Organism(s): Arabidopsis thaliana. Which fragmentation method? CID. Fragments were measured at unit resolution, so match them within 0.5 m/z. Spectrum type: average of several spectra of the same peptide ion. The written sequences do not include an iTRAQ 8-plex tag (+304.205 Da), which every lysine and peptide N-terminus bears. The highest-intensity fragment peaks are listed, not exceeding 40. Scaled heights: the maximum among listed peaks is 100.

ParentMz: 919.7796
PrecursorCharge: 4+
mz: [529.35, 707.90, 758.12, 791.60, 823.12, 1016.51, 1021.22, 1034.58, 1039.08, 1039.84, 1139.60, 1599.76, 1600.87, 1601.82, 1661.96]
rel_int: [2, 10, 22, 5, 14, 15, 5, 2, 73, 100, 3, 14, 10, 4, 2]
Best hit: VVMATDLLALTVLKPPGEFGADIVVGSAQR 60%
Fragment matches: 1599.76 y16, 1034.58 b7, 823.12 b13 2+, 1039.08 b14 2+, 791.60 y16-H2O 2+, 707.90 b11-H2O 2+, 1016.51 y17 2+ or b7-H2O, 1600.87 y16 isotope